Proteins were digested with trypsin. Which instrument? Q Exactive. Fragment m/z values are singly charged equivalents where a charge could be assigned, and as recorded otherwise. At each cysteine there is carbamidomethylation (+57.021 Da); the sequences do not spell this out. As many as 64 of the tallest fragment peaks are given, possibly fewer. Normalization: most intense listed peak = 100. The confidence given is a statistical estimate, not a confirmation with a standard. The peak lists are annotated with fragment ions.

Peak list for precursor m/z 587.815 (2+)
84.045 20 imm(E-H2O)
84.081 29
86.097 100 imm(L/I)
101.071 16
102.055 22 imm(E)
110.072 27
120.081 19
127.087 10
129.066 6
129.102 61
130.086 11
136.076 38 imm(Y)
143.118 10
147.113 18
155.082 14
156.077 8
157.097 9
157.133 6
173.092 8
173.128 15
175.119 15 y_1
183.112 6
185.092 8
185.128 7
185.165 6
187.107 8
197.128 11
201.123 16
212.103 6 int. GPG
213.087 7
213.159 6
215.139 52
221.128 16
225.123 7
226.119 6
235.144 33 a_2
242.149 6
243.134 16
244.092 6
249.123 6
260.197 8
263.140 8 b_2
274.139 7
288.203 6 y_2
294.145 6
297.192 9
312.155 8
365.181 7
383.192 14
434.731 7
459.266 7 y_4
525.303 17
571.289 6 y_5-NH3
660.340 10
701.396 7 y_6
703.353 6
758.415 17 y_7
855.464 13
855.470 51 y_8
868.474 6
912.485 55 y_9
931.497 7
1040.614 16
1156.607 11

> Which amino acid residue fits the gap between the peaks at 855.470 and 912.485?
Peak-to-peak difference 57.015; matches glycine (G), residue mass 57.021.

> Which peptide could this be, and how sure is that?
1) VYGPGIENGLR: 99%

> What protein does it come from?
Calponin-homology (CH) domain-containing protein (NEMVEDRAFT_v1g240553, A7RTE6), residues 1427 to 1437.